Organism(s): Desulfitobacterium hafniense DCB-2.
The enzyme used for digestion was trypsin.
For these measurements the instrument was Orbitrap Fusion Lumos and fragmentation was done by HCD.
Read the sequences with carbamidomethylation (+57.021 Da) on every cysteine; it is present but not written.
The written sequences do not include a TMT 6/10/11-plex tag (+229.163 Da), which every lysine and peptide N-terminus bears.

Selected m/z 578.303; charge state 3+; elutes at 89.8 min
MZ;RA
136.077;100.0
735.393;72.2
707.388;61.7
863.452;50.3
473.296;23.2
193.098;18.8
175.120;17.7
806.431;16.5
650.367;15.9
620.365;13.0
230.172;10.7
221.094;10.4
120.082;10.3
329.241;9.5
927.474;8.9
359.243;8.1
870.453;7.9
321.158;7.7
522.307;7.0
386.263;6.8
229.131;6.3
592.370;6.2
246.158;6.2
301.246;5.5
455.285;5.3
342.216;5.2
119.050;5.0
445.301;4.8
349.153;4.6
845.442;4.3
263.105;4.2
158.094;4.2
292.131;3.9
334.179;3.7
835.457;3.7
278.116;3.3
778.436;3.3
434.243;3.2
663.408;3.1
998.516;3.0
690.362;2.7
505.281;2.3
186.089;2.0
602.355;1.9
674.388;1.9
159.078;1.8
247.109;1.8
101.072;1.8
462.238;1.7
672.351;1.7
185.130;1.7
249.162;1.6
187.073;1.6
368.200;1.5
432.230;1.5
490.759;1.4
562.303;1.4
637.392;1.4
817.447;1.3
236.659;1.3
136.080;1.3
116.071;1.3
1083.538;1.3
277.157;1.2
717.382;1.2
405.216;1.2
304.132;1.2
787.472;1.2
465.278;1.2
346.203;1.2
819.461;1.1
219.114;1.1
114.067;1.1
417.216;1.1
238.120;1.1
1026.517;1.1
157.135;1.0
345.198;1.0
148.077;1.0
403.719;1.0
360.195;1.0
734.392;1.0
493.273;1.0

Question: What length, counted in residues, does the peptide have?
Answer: It has 15 residues.

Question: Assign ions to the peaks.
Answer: 175.120 (y1); 246.158 (y2); 359.243 (y3); 522.307 (y4); 650.367 (y6); 707.388 (y7); 870.453 (y8); 927.474 (y9); 998.516 (y10); 329.241 (b1); 386.263 (b2); 473.296 (b3); 620.365 (b4); 735.393 (b5); 806.431 (b6); 863.452 (b7); 1026.517 (b8); 1083.538 (b9); 158.094 (y1-17); 229.131 (y2-17); 342.216 (y3-17); 505.281 (y4-17); 562.303 (y5-17); 690.362 (y7-17); 455.285 (b3-18); 602.355 (b4-18); 717.382 (b5-18); 845.442 (b7-18); 301.246 (a1); 445.301 (a3); 592.370 (a4); 778.436 (a6); 835.457 (a7); 157.135 (internal LA-28); 159.078 (internal DA-28); 185.130 (internal LA); 186.089 (internal GAG); 187.073 (internal DA); 193.098 (internal GY-28); 221.094 (internal GY); 249.162 (internal YL-28); 263.105 (internal FD); 277.157 (internal YL); 278.116 (internal GYG); 292.131 (internal GSF); 334.179 (internal GYL); 349.153 (internal AGYG); 405.216 (internal AGYL); 120.082 (Imm-F); 136.077 (Imm-Y); 230.172 (cleaved tag)

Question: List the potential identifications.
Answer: VGSFDAGYGAGYLAR
P(correct): 99%
Other possibilities: none found

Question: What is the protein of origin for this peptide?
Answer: 1,4-dihydroxy-2-naphthoyl-CoA synthase (menB, B8FTZ0), residues 153 to 167.

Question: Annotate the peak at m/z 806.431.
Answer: Peak m/z 806.431 -> b6: the first 6 residues (VGSFDA), charge 1+.